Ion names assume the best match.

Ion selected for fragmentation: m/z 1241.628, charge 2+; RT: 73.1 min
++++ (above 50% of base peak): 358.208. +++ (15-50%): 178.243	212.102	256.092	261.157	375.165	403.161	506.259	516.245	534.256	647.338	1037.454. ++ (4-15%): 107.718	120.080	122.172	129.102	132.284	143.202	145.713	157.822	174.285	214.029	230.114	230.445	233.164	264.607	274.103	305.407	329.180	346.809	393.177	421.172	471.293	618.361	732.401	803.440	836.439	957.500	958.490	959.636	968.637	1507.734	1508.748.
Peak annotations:
- Imm-F, 120.080
- y1-H2O, 129.102
- int. PN, 212.102
- b3-H2O, 256.092
- y2, 261.157
- b3, 274.103
- int. LNT, 329.180
- y3, 358.208
- a4, 393.177
- b4-H2O, 403.161
- b4, 421.172
- y4, 471.293
- a5, 506.259
- b5-H2O, 516.245
- b5, 534.256
- y5, 618.361
- b6, 647.338
- y6, 732.401
- y7, 803.440
- b9-H2O, 957.500
- b9-NH3, 958.490
- y13, 1507.734
- y13 13C, 1508.748
Possible peptides:
1. N[+0.9840]GTFLLNTIFEGEELANFIPNK [95%]
Calculated monoisotopic mass: 2481.2428 Da
Bond coverage: 11 of 21
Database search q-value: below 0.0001
Observed mass: 2481.241 Da
Residues the ladder does not order: N1-T3, N7-I9, F10-L15, N21-K22

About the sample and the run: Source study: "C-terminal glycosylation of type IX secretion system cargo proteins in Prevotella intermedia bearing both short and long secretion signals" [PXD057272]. Source organism: Prevotella intermedia ATCC 25611 = DSM 20706. The sample: strain: ATCC 25611; medium: brain-heart infusion and tryptic soy broth with hemin, vitamin K and cysteine; time: 24 h growth. Protein digestion was performed with trypsin. Measured on Orbitrap Fusion Lumos.